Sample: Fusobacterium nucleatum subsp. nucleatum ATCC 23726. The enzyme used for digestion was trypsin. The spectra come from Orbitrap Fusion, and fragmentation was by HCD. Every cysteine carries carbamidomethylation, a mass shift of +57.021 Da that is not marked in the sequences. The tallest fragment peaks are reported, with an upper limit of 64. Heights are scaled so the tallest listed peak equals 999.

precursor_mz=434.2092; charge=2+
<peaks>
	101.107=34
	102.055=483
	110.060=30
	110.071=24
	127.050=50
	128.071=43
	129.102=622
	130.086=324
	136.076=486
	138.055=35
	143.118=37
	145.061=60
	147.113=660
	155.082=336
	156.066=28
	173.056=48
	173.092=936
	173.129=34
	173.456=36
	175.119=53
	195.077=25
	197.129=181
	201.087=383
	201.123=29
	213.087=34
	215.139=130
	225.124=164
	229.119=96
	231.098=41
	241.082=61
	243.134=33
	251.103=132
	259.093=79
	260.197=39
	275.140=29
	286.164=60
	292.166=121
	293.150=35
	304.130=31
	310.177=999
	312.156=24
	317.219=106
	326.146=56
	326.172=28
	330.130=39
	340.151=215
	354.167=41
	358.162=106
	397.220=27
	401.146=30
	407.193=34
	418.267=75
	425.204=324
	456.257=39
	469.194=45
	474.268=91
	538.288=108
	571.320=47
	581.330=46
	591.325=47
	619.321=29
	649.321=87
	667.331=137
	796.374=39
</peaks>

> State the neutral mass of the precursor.
Take the m/z, subtract 1.00728, multiply what remains by 2, and you get 866.404 Da.

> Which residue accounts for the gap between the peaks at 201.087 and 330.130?
Observed difference: 129.043. Matching residue: glutamate (E). Residue mass: 129.043.

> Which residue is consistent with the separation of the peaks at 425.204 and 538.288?
Gap of 113.084 observed, consistent with residue mass 113.084 for leucine or isoleucine (L/I).

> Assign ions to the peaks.
101.107	K immonium
102.055	E immonium
129.102	y1-H2O
130.086	y1-NH3
136.076	Y immonium
147.113	y1
173.092	a2
201.087	b2
201.123	int(ID-CO)
215.139	int(EI-CO)
225.124	int(EI-H2O)
229.119	int(ID)
231.098	int(EE-CO)
241.082	int(EE-H2O)
243.134	int(EI)
259.093	int(EE)
292.166	y2-H2O
293.150	y2-NH3
310.177	y2
330.130	b3
340.151	int(EID-H2O)
358.162	int(EID)
407.193	y3-H2O
425.204	y3
538.288	y4
649.321	y5-H2O
667.331	y5
796.374	y6

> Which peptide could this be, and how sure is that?
- AEEIDYK [very high, 99%]

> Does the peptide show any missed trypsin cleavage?
No missed sites.

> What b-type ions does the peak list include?
b2 and b3.

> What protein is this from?
Small ribosomal subunit protein bS18 (rpsR, Q8RIE4), residues 15 to 21.